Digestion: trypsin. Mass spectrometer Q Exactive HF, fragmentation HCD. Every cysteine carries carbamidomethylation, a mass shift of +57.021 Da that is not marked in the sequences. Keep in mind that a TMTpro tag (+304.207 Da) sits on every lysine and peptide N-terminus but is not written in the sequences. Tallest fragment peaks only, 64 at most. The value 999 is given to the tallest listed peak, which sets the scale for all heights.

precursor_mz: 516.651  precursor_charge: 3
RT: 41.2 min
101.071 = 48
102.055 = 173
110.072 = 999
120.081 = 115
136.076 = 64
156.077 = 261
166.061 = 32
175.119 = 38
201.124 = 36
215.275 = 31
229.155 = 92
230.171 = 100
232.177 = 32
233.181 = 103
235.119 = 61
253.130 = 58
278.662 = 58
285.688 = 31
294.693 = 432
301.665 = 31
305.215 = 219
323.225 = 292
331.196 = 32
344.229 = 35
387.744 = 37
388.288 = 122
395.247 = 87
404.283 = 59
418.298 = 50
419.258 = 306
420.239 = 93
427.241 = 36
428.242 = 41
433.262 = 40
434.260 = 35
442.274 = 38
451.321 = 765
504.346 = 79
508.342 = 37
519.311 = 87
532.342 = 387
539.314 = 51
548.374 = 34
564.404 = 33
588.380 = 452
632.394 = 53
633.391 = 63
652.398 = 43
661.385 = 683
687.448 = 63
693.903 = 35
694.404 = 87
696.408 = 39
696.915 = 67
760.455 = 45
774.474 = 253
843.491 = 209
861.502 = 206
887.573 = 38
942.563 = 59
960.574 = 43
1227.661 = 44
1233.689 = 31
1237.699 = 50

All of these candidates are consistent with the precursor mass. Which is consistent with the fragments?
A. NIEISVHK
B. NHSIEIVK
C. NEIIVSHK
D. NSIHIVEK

A = NIEISVHK. Number of matched b and y ions: 13 for A, 3 for B, 9 for C and 2 for D.

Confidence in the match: 99%
Ions assigned: 451.32 y(1); 588.38 y(2); 294.69 y(2)^2; 687.45 y(3); 344.23 y(3)^2; 387.74 y(4)^2; 887.57 y(5); 419.26 b(1); 532.34 b(2); 661.39 b(3); 774.47 b(4); 861.50 b(5); 960.57 b(6); 843.49 b(5)-H2O; 942.56 b(6)-H2O; 504.35 a(2); 633.39 a(3); 201.12 int(IS); 102.06 imm E; 110.07 imm H; 305.22 tag ion